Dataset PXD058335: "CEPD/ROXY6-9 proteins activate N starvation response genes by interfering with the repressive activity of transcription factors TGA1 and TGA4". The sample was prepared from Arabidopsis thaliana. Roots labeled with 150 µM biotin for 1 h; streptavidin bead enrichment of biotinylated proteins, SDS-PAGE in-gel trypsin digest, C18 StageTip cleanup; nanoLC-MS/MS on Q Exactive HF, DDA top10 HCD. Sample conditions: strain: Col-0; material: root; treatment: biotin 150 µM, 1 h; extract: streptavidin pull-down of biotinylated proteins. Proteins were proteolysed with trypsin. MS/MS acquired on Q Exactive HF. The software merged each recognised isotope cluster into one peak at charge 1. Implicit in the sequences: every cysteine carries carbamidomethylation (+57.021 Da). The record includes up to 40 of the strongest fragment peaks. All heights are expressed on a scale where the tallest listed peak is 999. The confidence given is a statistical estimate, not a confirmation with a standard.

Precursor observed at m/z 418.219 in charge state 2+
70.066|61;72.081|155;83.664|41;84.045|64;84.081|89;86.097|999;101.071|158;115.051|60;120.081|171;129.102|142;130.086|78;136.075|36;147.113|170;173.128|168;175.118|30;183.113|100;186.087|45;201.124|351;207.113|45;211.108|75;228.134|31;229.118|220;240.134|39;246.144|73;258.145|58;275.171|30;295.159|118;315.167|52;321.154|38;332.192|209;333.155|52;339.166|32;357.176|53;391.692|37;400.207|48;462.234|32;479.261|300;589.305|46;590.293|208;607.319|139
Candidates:
1. (+27.99)-SIQFGQK, probability 65%
2. S(+27.99)IQFGQK, probability 20%
Neutral mass: 834.423 Da
Fragment annotation for the leading candidate:
- 84.05: Imm-Q-NH3
- 84.08: Imm-K-NH3
- 86.10: Imm-L/I
- 101.07: Imm-Q
- 120.08: Imm-F
- 129.10: y(1)-H2O
- 130.09: y(1)-NH3
- 147.11: y(1)
- 186.09: internal-GQ
- 201.12: a(2)
- 211.11: b(2)-H2O
- 229.12: b(2)
- 240.13: y(4) 2+
- 258.15: y(2)-NH3
- 275.17: y(2)
- 315.17: y(3)-NH3
- 332.19: y(3)
- 333.16: internal-QFG
- 339.17: b(3)-H2O
- 357.18: b(3)
- 462.23: y(4)-NH3
- 479.26: y(4)
- 590.29: y(5)-NH3
- 607.32: y(5)